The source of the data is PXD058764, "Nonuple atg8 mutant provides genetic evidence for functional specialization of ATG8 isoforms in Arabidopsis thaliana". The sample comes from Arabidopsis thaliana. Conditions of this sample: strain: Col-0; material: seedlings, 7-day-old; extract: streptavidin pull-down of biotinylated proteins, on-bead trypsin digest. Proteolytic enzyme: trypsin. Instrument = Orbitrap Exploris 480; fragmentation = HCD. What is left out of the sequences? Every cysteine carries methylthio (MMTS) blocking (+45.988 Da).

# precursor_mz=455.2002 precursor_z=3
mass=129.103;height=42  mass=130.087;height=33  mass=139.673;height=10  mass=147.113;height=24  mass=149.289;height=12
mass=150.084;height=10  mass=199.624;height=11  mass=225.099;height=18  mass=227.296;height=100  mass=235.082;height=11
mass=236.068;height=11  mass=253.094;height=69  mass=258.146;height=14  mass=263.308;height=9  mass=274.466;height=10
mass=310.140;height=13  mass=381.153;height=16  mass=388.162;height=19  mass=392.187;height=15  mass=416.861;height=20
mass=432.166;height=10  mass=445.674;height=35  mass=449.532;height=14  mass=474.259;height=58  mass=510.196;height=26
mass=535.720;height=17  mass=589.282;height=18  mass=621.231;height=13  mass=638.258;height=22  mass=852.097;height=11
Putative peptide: DHQEAGHDPTEK (confident)
Modified residues: none | Precursor error: -0.9 ppm | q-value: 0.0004 | Measured neutral mass: 1362.579 Da | Residues whose order the peaks leave open: P9-E11
Peak labels:
y(1)-H2O 129.103
y(1)-NH3 130.087
y(1) 147.113
a(2) 225.099
b(2)-H2O 235.082
b(2) 253.094
y(2)-H2O 258.146
b(3) 381.153
b(7)++ 388.162
y(7)++ 392.187
y(11)+++ 416.861
b(8)++ 445.674
y(4) 474.259
b(4) 510.196
b(10)-H2O++ 535.720
y(5) 589.282
b(6)-NH3 621.231
b(6) 638.258